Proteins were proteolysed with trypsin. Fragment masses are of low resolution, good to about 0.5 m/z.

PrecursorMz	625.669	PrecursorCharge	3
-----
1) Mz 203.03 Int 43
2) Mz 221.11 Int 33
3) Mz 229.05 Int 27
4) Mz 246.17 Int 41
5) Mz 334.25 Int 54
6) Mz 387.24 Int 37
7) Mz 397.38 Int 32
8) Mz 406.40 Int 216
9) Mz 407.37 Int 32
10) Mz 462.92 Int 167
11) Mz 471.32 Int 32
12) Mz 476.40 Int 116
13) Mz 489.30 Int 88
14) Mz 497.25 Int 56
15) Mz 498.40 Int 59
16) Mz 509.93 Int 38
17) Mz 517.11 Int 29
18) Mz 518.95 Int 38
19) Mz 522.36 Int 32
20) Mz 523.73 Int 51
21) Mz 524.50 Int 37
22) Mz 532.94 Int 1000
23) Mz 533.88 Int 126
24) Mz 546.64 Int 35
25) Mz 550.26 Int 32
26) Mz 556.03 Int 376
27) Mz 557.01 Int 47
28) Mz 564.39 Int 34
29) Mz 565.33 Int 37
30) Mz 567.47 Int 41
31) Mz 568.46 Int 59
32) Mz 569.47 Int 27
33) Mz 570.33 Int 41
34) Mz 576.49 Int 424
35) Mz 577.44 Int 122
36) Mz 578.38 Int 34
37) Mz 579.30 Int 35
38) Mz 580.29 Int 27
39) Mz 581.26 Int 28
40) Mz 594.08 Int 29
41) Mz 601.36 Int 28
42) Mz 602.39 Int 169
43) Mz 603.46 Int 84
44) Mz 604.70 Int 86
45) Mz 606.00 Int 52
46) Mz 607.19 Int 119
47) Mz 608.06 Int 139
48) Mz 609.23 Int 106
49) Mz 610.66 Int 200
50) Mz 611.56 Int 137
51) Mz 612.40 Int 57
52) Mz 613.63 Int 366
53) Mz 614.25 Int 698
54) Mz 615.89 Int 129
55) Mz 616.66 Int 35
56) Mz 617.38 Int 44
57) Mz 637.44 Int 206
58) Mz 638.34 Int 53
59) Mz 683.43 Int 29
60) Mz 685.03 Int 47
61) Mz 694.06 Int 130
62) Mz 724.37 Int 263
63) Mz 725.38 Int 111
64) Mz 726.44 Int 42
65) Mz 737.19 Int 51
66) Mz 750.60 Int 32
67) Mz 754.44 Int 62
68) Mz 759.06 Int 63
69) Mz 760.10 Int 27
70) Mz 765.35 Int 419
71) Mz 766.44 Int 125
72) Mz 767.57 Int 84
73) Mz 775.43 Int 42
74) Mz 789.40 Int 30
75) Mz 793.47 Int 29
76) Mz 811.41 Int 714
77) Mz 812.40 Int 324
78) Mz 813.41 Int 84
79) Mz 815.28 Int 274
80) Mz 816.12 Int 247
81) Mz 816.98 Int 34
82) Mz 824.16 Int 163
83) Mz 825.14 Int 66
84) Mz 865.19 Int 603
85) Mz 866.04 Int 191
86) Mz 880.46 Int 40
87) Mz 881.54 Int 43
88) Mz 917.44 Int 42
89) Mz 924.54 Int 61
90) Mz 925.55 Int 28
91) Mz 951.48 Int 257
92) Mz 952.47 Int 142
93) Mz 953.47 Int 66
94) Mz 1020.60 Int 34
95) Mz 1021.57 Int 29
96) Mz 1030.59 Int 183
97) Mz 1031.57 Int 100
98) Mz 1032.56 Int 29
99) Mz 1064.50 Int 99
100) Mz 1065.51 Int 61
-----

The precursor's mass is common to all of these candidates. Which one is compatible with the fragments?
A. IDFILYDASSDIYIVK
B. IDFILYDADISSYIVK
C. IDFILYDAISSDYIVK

The answer is C. Matched ions (b and y): 17 for A, 18 for B and 21 for C.

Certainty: confident
What each peak is: y2 (246.17); y4 (522.36); y6 (724.37); y7 (811.41); y7(2+) (406.40); y8 (924.54); y8(2+) (462.92); y9(2+) (498.40); y10(2+) (556.03); y12(2+) (694.06); y14(2+) (824.16); y15(2+) (881.54); b4 (489.30); b5 (602.39); b6 (765.35); b7 (880.46); b8 (951.48); b8(2+) (476.40); b9 (1064.50); b9(2+) (532.94); b10(2+) (576.49); b15(2+) (865.19); y5 or y11(2+) (637.44); b5+i (603.46); y6+i (725.38); b6+i (766.44); y7+i (812.40); y8+i (925.55); b8+i (952.47); b9+i (1065.51)